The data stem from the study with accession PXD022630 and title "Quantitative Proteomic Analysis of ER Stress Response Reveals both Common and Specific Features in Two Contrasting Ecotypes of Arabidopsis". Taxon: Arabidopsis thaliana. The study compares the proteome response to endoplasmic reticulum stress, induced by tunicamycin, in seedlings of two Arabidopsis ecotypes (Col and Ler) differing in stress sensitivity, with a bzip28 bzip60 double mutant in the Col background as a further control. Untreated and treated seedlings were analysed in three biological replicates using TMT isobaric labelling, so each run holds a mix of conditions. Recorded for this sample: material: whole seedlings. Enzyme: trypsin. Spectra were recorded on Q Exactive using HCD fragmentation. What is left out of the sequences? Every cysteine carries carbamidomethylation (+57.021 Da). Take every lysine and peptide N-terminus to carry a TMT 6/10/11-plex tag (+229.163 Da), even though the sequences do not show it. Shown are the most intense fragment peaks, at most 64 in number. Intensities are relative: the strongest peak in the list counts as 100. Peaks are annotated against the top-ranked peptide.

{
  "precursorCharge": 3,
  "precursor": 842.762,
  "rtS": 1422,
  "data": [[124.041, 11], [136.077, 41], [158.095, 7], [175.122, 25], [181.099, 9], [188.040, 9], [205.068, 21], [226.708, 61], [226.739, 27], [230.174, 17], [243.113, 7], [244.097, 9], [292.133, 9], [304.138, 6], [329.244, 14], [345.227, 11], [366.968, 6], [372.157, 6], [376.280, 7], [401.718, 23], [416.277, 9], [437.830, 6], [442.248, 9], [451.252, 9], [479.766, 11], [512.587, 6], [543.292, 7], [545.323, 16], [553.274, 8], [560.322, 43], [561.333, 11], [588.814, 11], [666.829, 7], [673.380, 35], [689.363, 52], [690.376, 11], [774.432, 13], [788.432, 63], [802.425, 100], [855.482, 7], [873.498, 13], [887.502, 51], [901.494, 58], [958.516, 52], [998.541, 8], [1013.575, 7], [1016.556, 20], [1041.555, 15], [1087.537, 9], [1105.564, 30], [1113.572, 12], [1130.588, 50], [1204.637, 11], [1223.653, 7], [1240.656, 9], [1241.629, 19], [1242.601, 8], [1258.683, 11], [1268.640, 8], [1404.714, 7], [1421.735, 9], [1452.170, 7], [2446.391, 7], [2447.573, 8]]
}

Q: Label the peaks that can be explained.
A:
- 136.077: immonium Y
- 158.095: y1-NH3
- 175.122: y1
- 205.068: int GM(ox)
- 230.174: whole tag
- 243.113: int QN
- 244.097: int NE
- 292.133: int YQ
- 304.138: int VGM(ox)
- 329.244: b1
- 345.227: y3
- 372.157: int QNE
- 416.277: b2
- 543.292: y5-NH3
- 545.323: b3
- 560.322: y5
- 561.333: y5 M+1
- 673.380: b4
- 689.363: y6
- 690.376: y6 M+1
- 774.432: a5
- 788.432: y7
- 802.425: b5
- 873.498: a6
- 887.502: y8
- 901.494: b6
- 958.516: b7
- 998.541: y9-H2O
- 1016.556: y9
- 1041.555: b8-CH4SO
- 1087.537: b8-H2O
- 1105.564: b8
- 1113.572: y10-NH3
- 1130.588: y10
- 1240.656: y11-H2O
- 1241.629: y11-NH3
- 1258.683: y11
- 1268.640: b9
- 1404.714: y12-NH3
- 1421.735: y12

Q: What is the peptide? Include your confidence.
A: VSEQEVGM(ox)YQNEVVESQGIR (very high)

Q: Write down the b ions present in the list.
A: b1, b2, b3, b4, b5, b6, b7, b8 and b9.

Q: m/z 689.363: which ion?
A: m/z 689.363 corresponds to y6, i.e. the last 6 residues (ESQGIR), charge 1+.